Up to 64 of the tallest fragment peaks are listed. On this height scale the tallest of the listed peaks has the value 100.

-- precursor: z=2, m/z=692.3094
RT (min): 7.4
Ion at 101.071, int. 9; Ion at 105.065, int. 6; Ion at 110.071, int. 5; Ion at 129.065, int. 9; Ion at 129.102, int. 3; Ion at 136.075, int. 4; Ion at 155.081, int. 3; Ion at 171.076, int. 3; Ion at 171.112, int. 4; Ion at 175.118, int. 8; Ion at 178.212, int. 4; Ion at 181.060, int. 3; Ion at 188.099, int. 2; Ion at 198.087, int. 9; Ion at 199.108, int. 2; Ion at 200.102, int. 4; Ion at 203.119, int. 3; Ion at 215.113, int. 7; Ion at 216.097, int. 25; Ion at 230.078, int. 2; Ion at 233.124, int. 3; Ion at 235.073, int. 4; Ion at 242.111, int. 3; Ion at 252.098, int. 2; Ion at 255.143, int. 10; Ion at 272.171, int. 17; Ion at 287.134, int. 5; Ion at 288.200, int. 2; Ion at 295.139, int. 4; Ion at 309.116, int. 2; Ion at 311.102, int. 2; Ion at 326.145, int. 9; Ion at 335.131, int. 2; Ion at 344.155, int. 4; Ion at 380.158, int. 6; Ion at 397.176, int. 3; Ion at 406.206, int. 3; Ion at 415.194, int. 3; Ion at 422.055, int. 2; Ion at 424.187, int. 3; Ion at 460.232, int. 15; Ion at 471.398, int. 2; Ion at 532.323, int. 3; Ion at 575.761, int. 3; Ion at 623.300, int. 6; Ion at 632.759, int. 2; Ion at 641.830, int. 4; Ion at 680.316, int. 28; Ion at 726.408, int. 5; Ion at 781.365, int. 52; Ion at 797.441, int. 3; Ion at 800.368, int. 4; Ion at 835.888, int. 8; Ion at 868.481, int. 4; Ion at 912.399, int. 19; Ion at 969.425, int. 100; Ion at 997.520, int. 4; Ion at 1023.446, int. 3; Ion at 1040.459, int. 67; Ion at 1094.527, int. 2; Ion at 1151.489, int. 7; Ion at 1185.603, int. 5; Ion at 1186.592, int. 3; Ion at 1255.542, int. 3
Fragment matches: 175.118 y1; 272.171 y2; 460.232 y4; 623.300 y5; 680.316 y6; 781.365 y7; 912.399 y8; 969.425 y9; 1040.459 y10; 1255.542 y12; 129.065 b2; 216.097 b3; 344.155 b4; 415.194 b5; 255.143 y2-NH3; 1151.489 y11-NH3; 575.761 y11-H2O^2+; 198.087 b3-H2O; 326.145 b4-H2O; 101.071 a2; 188.099 a3; 200.102 int QA; 287.134 int ASQ; 136.075 Y immonium
Possible sequences: {"GASQAGMTGYGMPR": 0.99}
Modified residues: none | Chemical formula: C56H90N18O19S2 | Precursor mass error: -2.1 ppm | Intensity explained: 75% | Cleavages seen: 11 of 13 | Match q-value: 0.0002

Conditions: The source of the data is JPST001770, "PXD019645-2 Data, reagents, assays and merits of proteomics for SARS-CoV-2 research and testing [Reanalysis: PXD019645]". Cleavage enzyme: trypsin. Data acquired on Orbitrap Fusion Lumos.